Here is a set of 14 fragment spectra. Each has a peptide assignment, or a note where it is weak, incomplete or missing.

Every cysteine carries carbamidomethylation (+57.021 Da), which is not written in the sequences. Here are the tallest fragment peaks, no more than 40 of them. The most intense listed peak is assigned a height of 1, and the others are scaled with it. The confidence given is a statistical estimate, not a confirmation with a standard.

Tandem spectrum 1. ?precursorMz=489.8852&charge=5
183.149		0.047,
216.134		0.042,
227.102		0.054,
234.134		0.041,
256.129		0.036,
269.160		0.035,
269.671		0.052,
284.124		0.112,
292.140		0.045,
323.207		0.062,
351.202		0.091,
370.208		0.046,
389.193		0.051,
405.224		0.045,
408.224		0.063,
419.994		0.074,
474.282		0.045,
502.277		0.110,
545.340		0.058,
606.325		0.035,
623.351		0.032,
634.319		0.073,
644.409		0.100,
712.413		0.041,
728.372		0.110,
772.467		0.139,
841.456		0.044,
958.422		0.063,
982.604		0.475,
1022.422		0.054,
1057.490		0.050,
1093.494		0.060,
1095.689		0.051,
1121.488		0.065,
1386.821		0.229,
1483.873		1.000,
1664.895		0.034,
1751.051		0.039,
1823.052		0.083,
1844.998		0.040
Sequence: SKPGPVGPELPPGHIPIQVIRKE (0.99)
Calculated mass: 2444.3904 Da
Bond coverage: 11 of 22
Observed mass: 2444.390 Da
Order not fixed by the main ion series: S1-K2, P3-G4, V6-G7, P8-L10, P12-H14, P16-I17, I20-E23
Annotation:
ion	m/z
y13	1483.873
y8	982.604
y12	1386.821
y6	772.467
internal GPE	284.124
internal PPGHI	502.277
y5	644.409
internal PGPV	351.202
y16	1823.052
internal PGPVG	408.224
y4	545.340
internal PE	227.102
internal PPGH	389.193
y9	1095.689
b4	370.208
internal PGHI	405.224
internal PGH	292.140
b2	216.134
b5(2+)	234.134
b7-17	606.325
b7	623.351

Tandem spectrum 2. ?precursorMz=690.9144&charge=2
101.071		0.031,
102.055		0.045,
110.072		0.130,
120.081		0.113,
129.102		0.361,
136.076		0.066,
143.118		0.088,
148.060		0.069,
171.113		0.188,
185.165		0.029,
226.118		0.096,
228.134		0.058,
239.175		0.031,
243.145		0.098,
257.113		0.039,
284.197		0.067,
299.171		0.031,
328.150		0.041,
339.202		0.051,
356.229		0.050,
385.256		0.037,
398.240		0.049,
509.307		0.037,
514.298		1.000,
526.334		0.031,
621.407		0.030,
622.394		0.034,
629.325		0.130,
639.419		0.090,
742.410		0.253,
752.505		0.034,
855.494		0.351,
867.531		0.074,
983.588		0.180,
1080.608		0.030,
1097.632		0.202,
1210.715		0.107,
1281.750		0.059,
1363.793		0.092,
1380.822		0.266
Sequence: VALNKLLDPIRE (0.99)
Calculated mass: 1379.8136 Da
Bond coverage: 9 of 11
Observed mass: 1379.814 Da
Order not fixed by the main ion series: P9-R11
Annotation:
ion	m/z
y4	514.298
y7	855.494
precursor	1380.822
y6	742.410
y9	1097.632
b2	171.113
y8	983.588
y5	629.325
y10	1210.715
internal NK	243.145
b6	639.419
a2	143.118
b8	867.531
y1	148.060
b3	284.197
y11	1281.750
internal LN	228.134
internal LNK	356.229
b4	398.240
imm. E	102.055
b5-17	509.307
b6-17	622.394
b7	752.505
internal ALN	299.171
b5	526.334
y9-17	1080.608
b6-18	621.407

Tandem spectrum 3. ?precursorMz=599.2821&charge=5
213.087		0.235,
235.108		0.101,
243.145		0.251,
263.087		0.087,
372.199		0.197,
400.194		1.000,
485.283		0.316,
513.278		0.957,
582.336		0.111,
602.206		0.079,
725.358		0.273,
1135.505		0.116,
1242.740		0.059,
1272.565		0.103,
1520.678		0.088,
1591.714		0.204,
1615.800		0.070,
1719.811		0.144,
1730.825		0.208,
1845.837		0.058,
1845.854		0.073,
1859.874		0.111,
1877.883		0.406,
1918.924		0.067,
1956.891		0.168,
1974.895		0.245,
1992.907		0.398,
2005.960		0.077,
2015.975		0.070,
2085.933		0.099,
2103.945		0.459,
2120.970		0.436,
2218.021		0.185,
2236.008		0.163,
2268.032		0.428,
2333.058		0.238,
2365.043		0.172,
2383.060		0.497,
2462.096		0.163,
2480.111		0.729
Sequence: GRGELPDFQDGTKATFHYRTLHSDDE (0.99)
Calculated mass: 2991.3747 Da
Bond coverage: 14 of 25
Observed mass: 2991.374 Da
Order not fixed by the main ion series: G1-E4, G11-T12, T15-F16, Y18-L21, H22-D24, D25-E26
Annotation:
ion	m/z
b4	400.194
b5	513.278
y21	2480.111
y20	2383.060
y18-17	2103.945
y18	2120.970
y19	2268.032
y16	1877.883
y17	1992.907
a5	485.283
b7	725.358
y17-18	1974.895
internal PD	213.087
y13	1591.714
a4	372.199
y20-18	2365.043
y21-18	2462.096
y14	1719.811
y9	1135.505
y16-18	1859.874
y10	1272.565
y12	1520.678
y2	263.087
y5	602.206

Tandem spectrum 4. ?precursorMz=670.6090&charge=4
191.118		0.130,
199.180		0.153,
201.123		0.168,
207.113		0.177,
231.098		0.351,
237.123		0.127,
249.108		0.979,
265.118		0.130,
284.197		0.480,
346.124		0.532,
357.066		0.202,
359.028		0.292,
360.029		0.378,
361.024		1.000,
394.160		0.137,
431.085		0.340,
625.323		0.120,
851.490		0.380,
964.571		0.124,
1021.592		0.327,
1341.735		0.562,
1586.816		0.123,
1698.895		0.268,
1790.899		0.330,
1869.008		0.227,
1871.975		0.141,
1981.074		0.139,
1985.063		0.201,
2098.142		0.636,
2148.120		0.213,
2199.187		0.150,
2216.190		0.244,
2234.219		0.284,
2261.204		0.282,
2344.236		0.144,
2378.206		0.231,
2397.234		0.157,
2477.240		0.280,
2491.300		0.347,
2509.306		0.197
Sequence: GIILFRPSHLTNKFEDKTVAYTE (0.90)
Calculated mass: 2678.4068 Da
Bond coverage: 6 of 22
Observed mass: 2678.407 Da
Order not fixed by the main ion series: G1-I2, L4-H9, L10-D16, K17-T18, V19-Y21, T22-E23
Annotation:
ion	m/z
y2	249.108
b18	2098.142
b3	284.197
y2-18	231.098
y21-18	2491.300
b9	1021.592
y20-18	2378.206
b16	1869.008
y21	2509.306
y3-18	394.160

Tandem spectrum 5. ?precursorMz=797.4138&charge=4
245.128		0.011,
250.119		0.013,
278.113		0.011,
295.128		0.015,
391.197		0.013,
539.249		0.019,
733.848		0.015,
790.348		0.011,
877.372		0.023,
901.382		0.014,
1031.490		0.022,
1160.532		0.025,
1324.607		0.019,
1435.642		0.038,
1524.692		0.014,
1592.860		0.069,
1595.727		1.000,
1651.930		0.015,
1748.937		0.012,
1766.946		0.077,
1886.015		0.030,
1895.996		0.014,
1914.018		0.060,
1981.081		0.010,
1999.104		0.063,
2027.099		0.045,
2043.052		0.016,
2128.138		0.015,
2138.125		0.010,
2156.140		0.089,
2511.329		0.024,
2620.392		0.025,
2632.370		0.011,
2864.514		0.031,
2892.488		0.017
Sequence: LLEKDRQNRLGAKEDFLEIQNHPFFE (0.90)
Calculated mass: 3185.6258 Da
Bond coverage: 9 of 25
Observed mass: 3185.626 Da
Order not fixed by the main ion series: L1-E14, I19-Q20, P23-F24, F25-E26
Annotation:
ion	m/z
b18	2156.140
b15	1766.946
a17	1999.104
b16	1914.018
b17	2027.099
a24	2864.514
a16	1886.015
y9	1160.532
b21	2511.329
y8	1031.490
y4	539.249
b24	2892.488
a18	2128.138
y2	295.128
b14	1651.930
y7-17	901.382
b16-18	1895.996
b15-18	1748.937
y6	790.348
b18-18	2138.125

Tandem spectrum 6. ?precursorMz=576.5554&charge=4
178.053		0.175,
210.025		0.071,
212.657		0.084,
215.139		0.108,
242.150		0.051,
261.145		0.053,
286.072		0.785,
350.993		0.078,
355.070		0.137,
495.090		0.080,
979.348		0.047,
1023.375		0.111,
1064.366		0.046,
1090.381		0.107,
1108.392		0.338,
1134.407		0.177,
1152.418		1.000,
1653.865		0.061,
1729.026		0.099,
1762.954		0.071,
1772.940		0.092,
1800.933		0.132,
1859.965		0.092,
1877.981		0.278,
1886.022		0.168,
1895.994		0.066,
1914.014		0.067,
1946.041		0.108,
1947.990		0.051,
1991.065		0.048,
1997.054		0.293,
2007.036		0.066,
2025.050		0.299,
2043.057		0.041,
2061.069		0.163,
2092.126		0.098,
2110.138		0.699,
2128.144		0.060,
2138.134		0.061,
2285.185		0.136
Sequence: ELLEKDRQNRLGAKEDFLE (0.60)
Observed mass: 2302.192 Da
Annotation:
ion	m/z
b17-18	2025.050
b16-18	1877.981
y17	2061.069
y15-18	1800.933
a2	215.139
b15-18	1762.954
b16	1895.994
b18-18	2138.134
y2	261.145
y16	1947.990
b17	2043.057

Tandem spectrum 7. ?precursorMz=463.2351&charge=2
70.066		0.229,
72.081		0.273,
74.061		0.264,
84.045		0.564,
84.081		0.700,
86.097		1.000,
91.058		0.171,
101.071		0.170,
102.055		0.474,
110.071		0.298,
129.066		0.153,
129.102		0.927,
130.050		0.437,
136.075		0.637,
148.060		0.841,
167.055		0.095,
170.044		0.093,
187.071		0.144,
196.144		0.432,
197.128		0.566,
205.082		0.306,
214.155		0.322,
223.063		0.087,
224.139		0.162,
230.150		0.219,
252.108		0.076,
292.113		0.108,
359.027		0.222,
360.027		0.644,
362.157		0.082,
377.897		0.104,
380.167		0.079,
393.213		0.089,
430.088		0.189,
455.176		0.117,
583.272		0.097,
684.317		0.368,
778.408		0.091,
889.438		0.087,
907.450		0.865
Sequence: QITKYSGE (0.99)
Calculated mass: 924.4553 Da
Bond coverage: 6 of 7
Observed mass: 924.456 Da
Order not fixed by the main ion series: Q1-I2
Annotation:
ion	m/z
imm. L/I	86.097
y1	148.060
imm. K-17	84.081
imm. Y	136.075
imm. E-18	84.045
imm. E	102.055
y1-18	130.050
y6	684.317
a2	214.155
y2	205.082
imm. T	74.061
a1	101.071
b2-18	224.139
y2-18	187.071
y4	455.176
y3	292.113
y5	583.272
b7	778.408
internal TKY	393.213

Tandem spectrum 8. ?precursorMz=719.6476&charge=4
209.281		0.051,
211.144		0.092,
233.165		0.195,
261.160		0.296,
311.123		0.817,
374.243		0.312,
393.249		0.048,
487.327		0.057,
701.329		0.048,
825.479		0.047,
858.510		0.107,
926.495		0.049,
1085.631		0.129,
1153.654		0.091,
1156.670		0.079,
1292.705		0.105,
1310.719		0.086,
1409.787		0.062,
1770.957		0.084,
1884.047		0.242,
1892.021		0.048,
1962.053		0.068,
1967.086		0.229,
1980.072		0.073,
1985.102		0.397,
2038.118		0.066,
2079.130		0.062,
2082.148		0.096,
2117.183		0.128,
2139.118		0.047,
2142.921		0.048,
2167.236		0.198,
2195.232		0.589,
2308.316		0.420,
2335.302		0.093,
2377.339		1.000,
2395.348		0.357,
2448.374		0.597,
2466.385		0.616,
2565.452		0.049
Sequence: FLLLKGADINAPDKHHITPLLSAVYE (0.99)
Calculated mass: 2874.5644 Da
Bond coverage: 15 of 25
Observed mass: 2874.561 Da
Order not fixed by the main ion series: F1-L2, K5-D8, I9-N10, P12-H16, Y25-E26
Annotation:
ion	m/z
b22-18	2377.339
y2	311.123
b23	2466.385
b23-18	2448.374
b20	2195.232
b21	2308.316
b18	1985.102
b22	2395.348
b3	374.243
b2	261.160
b17	1884.047
b18-18	1967.086
a20	2167.236
a2	233.165
b10	1085.631
b8	858.510
b19	2082.148
internal PL	211.144
b16	1770.957
b11	1156.670
b4	487.327
b24	2565.452

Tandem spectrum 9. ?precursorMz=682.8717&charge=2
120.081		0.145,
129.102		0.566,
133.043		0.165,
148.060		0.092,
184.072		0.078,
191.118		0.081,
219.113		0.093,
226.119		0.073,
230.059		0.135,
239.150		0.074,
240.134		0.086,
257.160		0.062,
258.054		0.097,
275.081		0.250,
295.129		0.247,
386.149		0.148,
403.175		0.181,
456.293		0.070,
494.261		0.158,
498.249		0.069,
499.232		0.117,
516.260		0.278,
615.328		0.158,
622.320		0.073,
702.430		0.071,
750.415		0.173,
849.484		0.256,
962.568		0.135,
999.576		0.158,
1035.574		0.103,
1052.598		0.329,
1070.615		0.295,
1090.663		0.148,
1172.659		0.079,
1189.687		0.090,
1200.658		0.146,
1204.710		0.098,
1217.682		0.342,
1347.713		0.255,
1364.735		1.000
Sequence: CNKIVKQKAFE (0.99)
Calculated mass: 1363.7282 Da
Bond coverage: 10 of 10
Observed mass: 1363.729 Da
Order not fixed by the main ion series: none
Annotation:
ion	m/z
precursor	1364.735
b10	1217.682
b9-18	1052.598
b9	1070.615
b4	516.260
y7	849.484
b2	275.081
y2	295.129
b3	403.175
y6	750.415
a1	133.043
b5	615.328
b8	999.576
y4	494.261
y9	1090.663
b3-17	386.149
b10-17	1200.658
imm. F	120.081
y8	962.568
b4-17	499.232
y10	1204.710
b2-17	258.054
internal AF	219.113
y1	148.060
a10	1189.687
internal AF-28	191.118
y5	622.320
internal KQKA	456.293
b4-18	498.249
internal KQ	257.160

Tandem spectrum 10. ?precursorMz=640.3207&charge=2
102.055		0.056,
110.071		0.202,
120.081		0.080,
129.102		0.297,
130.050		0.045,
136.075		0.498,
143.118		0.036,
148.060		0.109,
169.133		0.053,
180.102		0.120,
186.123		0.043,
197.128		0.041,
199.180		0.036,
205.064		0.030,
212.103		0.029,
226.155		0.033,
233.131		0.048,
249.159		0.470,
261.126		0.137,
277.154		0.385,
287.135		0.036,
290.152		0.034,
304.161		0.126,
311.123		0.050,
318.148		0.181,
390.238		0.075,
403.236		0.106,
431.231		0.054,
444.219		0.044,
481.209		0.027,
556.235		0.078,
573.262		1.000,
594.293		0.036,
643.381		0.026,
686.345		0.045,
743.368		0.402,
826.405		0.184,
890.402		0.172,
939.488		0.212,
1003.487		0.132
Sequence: YLLM(ox)GIPGDRE (0.99)
Calculated mass: 1278.6278 Da
Bond coverage: 7 of 10
Observed mass: 1278.627 Da
Order not fixed by the main ion series: Y1-L2, P7-D9
Annotation:
ion	m/z
y5	573.262
imm. Y	136.075
a2	249.159
y7	743.368
b2	277.154
y9-64	939.488
y8-64	826.405
internal LM(ox)G	318.148
y8	890.402
internal LM(ox)	261.126
y9	1003.487
y2	304.161
y1	148.060
y5-17	556.235
b3	390.238
imm. E	102.055
internal LLM(ox)G	431.231
internal LM(ox)-28	233.131
y6	686.345
y1-18	130.050
y5(2+)	287.135
b5	594.293
internal M(ox)G	205.064
b6-64	643.381

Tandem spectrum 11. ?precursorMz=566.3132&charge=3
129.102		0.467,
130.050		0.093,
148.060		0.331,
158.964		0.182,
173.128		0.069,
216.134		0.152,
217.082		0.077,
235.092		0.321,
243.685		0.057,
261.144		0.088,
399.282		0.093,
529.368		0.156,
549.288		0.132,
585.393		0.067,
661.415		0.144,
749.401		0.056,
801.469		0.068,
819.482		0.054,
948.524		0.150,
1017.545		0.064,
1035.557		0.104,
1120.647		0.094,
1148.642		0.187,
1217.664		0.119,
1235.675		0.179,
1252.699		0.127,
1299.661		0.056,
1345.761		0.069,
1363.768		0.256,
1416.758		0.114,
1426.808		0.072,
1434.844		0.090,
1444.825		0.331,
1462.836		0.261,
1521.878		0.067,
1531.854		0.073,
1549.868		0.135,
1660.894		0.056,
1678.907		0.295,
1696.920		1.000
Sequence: TKRFKGTESISKVSE (0.99)
Calculated mass: 1695.9155 Da
Bond coverage: 9 of 14
Observed mass: 1695.918 Da
Order not fixed by the main ion series: T1-K5, G6-T7
Annotation:
ion	m/z
precursor	1696.920
y1	148.060
b13-18	1444.825
y2	235.092
b13	1462.836
b12	1363.768
b10	1148.642
b11	1235.675
internal SK	216.134
b8	948.524
b5	661.415
b14	1549.868
y5	549.288
b11-18	1217.664
b9	1035.557
a10	1120.647
y1-18	130.050
a13	1434.844
y2-18	217.082
b14-18	1531.854
b12-18	1345.761
b7-18	801.469
a14	1521.878
b9-18	1017.545
y7	749.401
b7	819.482

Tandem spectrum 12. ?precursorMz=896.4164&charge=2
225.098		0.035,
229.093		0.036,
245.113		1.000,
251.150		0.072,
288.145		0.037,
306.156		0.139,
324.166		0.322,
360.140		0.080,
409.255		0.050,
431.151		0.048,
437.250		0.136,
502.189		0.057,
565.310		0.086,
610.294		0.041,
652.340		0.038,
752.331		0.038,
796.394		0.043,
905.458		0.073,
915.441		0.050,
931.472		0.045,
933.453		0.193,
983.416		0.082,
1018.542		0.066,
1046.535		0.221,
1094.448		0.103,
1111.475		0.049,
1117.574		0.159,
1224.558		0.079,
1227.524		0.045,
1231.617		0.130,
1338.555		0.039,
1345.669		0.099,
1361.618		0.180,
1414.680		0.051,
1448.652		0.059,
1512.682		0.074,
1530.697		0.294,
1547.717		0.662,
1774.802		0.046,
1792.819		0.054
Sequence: VSHLQSGSHLANNSDPE (0.99)
Calculated mass: 1790.8184 Da
Bond coverage: 12 of 16
Observed mass: 1790.818 Da
Order not fixed by the main ion series: V1-H3, G7-S8, P16-E17
Annotation:
ion	m/z
y2	245.113
b15	1547.717
b3	324.166
b15-17	1530.697
b10	1046.535
b9	933.453
b11	1117.574
b3-18	306.156
b4	437.250
b12	1231.617
b13	1345.669
b5	565.310
y3	360.140
a9	905.458
internal HL	251.150
a10	1018.542
b14-18	1414.680
b9-18	915.441
a4	409.255
internal NNSD	431.151
y12	1227.524
b8	796.394
y13-17	1338.555
b6	652.340
internal NN	229.093
internal SH	225.098

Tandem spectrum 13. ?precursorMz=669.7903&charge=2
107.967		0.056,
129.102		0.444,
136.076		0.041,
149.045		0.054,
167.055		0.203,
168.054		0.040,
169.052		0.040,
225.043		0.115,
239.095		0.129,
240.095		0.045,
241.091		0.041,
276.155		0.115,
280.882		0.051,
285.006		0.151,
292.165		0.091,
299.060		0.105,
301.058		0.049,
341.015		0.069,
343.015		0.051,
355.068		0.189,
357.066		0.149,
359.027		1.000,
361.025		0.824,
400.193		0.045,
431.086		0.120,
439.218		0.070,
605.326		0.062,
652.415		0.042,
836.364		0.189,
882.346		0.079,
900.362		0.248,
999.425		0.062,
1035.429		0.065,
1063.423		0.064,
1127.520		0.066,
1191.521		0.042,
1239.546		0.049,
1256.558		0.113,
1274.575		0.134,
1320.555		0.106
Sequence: QRDHTM(ox)DYKE (0.90)
Calculated mass: 1337.5670 Da
Bond coverage: 4 of 9
Observed mass: 1337.566 Da
Order not fixed by the main ion series: Q1-D3, H4-D7
Annotation:
ion	m/z
b7	900.362
b7-64	836.364
y2	276.155
b7-18	882.346
y3	439.218
b9-64	1127.520
a8	1035.429
b8	1063.423
b8-64	999.425
b3	400.193
b9	1191.521
imm. Y	136.076

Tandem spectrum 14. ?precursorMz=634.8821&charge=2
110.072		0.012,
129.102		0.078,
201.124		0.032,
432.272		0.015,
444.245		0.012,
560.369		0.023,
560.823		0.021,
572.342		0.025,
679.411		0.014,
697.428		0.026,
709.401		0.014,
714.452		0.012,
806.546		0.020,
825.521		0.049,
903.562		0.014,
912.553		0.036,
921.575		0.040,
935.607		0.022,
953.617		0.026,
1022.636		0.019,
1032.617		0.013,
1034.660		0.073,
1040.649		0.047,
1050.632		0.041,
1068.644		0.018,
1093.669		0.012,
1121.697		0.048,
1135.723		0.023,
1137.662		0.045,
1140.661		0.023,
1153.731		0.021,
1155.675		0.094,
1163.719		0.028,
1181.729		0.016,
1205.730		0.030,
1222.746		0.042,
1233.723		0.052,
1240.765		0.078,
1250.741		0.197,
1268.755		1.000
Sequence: DLKAKLPNLKE (0.80); or KDLSKLPLNQI (0.10)
Observed mass: 1267.750 Da
Annotation under the best match:
ion	m/z
precursor	1268.755
b10	1121.697
y9	1040.649
y8	912.553
a2	201.124
y10-18	1135.723
y10	1153.731
y9-18	1022.636

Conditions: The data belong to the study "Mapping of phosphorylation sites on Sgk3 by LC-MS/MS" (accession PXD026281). Sample from Homo sapiens. Proteins were proteolysed with Glu-C. Instrument of acquisition: Q Exactive. The software merged each recognised isotope cluster into one peak at charge 1.